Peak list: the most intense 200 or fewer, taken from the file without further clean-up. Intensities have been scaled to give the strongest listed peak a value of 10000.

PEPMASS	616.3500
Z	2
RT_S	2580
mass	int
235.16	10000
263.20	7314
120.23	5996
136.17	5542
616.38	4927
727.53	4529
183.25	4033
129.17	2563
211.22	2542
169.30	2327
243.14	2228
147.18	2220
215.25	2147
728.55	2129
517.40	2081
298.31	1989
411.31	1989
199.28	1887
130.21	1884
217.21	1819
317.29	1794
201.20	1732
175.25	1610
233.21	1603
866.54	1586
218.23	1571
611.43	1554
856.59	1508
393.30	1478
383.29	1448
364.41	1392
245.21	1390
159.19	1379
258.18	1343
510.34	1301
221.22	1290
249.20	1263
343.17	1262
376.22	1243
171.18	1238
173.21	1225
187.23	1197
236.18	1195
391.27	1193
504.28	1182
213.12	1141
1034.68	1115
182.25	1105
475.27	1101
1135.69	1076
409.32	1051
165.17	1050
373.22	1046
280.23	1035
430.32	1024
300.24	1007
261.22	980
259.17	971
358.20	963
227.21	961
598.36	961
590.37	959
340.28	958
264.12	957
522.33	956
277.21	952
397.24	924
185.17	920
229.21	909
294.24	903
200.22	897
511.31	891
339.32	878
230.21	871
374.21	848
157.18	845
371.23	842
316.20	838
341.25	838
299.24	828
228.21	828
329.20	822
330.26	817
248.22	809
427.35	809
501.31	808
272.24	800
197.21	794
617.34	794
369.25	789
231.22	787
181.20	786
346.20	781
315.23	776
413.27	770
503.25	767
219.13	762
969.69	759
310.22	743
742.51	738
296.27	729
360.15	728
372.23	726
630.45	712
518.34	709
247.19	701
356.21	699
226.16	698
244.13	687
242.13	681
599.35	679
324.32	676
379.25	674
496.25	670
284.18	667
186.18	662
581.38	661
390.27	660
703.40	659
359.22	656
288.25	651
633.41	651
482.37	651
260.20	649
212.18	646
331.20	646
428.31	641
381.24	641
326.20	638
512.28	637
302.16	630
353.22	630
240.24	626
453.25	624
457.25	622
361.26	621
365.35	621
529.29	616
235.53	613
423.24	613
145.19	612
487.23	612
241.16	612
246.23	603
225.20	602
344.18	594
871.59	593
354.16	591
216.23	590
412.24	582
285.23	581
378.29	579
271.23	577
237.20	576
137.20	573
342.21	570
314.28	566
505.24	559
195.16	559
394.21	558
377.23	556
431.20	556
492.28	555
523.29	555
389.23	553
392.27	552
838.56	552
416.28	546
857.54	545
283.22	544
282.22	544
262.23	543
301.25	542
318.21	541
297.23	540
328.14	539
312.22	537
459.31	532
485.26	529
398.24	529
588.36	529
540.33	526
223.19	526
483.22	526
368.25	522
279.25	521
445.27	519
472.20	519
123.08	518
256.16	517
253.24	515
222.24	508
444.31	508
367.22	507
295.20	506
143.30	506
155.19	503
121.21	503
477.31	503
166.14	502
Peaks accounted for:
  120.23 imm F
  129.17 y1-18
  147.18 y1
  201.20 y2-17
  218.23 y2
  235.16 a2
  245.21 b2-18
  263.20 b2
  300.24 y3-17
  317.29 y3
  358.20 b3-18
  364.41 y7(2+)
  376.22 b3
  430.32 y4
  477.31 a4
  487.23 b4-18
  517.40 y5
  518.34 y5 13C
  630.45 y6
  727.53 y7
  728.55 y7 13C
  838.56 y8-18
  856.59 y8
  857.54 y8 13C
  969.69 y9
Call: DFIEPISIVAK (almost certain)
Chemical formula: C58H94N12O17 | Monoisotopic mass: 1230.6860 Da | Error: -0.4 ppm | Explained intensity: 26% | Bond coverage: 9 of 10 | Protein's organism: Apis mellifera

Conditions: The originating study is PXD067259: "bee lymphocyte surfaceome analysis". This sample is of Apis mellifera origin. Hemolymph hemocytes pelleted, washed with EDTA-DPBS or EDTA-ABC, cell-surface shaving with trypsin 1 h at 37°C, supernatant further digested 16 h, Omix tip cleanup; nano LC (uPAC column) on Orbitrap Exploris 240, 60 min DDA shotgun. The sample: material: hemocytes; extract: cell-surface tryptic shaving peptides. Protein cleavage by trypsin. Setup: Orbitrap Exploris 240, HCD. Fragment masses are of low resolution, good to about 0.5 m/z.